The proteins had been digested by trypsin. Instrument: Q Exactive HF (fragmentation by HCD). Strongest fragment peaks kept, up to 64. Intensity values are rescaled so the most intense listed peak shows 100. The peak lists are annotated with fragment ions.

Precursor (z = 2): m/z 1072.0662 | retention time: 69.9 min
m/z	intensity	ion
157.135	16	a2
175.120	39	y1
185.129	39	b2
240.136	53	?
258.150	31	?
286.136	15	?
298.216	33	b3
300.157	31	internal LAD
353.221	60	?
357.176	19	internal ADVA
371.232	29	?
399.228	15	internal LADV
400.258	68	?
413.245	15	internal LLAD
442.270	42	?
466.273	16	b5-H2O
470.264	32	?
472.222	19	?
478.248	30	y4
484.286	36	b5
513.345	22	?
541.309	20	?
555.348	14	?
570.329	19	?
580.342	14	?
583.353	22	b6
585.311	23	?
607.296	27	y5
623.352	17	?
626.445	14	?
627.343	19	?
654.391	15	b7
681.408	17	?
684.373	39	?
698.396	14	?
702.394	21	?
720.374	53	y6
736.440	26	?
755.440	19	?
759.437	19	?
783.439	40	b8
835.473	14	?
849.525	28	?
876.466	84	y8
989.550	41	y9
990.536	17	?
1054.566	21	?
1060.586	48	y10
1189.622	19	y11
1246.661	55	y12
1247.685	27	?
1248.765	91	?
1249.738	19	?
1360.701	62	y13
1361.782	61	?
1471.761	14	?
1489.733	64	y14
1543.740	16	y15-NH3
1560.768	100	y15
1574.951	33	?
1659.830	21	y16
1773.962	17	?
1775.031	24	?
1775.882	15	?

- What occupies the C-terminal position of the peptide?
  R (arginine).

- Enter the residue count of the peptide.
  The peptide has 21 residues.

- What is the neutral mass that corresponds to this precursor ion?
  Taking the proton mass 1.00728 off the m/z and then multiplying by 2 gives 2142.118 Da.

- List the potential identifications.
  {"ALLADVAENGEALGVLEATMR": "near certain, 99%"}